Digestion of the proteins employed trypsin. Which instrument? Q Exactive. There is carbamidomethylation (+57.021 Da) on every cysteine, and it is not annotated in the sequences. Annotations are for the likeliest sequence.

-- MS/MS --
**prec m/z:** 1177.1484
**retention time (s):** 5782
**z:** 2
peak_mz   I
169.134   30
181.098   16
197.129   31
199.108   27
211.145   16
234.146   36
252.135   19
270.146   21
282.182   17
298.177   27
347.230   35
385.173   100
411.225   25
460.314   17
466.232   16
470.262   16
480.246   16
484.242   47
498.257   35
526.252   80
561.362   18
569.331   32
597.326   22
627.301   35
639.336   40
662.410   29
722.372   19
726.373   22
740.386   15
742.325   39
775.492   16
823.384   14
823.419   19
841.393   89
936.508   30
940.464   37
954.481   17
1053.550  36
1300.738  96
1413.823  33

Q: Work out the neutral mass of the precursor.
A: The neutral mass is 2352.282 Da, from (m/z − 1.00728) × 2.

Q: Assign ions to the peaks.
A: [(234.146, "y2 +SK"), (347.230, "y3 +L"), (460.314, "y4 +I"), (561.362, "y5 +T"), (662.410, "y6 +T"), (775.492, "y7 +I"), (1300.738, "y12"), (1413.823, "y13 +L"), (197.129, "b2 +VP"), (298.177, "b3 +T"), (484.242, "b5 +AD"), (597.326, "b6 +L"), (726.373, "b7 +E"), (841.393, "b8 +D"), (940.464, "b9 +V"), (1053.550, "b10 +L"), (466.232, "b5-H2O"), (823.384, "b8-H2O"), (169.134, "a2"), (569.331, "a6"), (181.098, "PT-H2O internal"), (199.108, "PT internal"), (211.145, "LP internal"), (252.135, "PTA-H2O internal"), (270.146, "PTA internal"), (282.182, "PLA internal"), (385.173, "PTAD internal"), (411.225, "PLAE internal"), (498.257, "PTADL internal"), (526.252, "PLAED internal"), (627.301, "PTADLE internal"), (639.336, "PLAEDI internal")]

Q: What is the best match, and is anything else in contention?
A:
  VPTADLEDVLPLAEDITTILSK, confident, 99%

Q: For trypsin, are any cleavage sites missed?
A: The peptide contains none.

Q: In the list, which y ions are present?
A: y2, y3, y4, y5, y6, y7, y12 and y13.

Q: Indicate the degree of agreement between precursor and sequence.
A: Calc. m/z 1177.1411, error +6.2 ppm.